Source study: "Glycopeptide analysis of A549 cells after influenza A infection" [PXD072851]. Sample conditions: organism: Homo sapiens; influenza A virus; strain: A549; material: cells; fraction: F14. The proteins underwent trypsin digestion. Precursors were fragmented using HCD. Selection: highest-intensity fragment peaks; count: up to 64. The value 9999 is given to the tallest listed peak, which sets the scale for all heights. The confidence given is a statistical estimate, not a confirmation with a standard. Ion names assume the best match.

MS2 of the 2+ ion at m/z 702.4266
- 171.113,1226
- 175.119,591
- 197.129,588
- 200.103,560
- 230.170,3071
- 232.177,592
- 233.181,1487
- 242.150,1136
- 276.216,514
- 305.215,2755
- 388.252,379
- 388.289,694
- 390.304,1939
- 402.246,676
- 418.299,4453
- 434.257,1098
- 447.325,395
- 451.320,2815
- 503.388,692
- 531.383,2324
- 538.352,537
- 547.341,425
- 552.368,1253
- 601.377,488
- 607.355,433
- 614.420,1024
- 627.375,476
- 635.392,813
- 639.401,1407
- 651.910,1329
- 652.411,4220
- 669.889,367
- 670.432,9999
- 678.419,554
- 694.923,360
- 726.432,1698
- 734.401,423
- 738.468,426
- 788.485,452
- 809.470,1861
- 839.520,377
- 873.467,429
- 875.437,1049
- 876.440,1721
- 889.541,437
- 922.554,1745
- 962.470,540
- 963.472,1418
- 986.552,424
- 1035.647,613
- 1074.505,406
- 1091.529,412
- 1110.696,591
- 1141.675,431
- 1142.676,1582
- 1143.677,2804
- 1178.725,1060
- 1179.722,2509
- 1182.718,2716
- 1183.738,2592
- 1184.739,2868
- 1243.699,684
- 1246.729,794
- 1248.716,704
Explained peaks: 451.320 -> y1, 552.368 -> y2, 639.401 -> y3, 726.432 -> y4, 873.467 -> y5, 986.552 -> y6, 418.299 -> b1, 531.383 -> b2, 678.419 -> b3, 809.470 -> y5-CH4SO, 922.554 -> y6-CH4SO, 614.420 -> b3-CH4SO, 788.485 -> b5-CH4SO, 390.304 -> a1, 503.388 -> a2, 305.215 -> whole tag
Peptide call: (tmtpro)-LLM(ox)SSTK(tmtpro)
Certainty: very strong, 99%
PTMs: a TMTpro tag on the N-terminus, oxidation on M3 and a TMTpro tag on K7
Elemental formula: C49[13C]14H112N10[15N]4O18S
Mass error: +2.5 ppm
Intensity explained: 30%
Bonds covered: 6 of 6
Protein: Exosome complex component RRP46 (EXOSC5, Q9NQT4)
Position in protein: 192-198
Taxon: Homo sapiens
Measured neutral mass: 1402.839 Da
Stretches of unproven order: none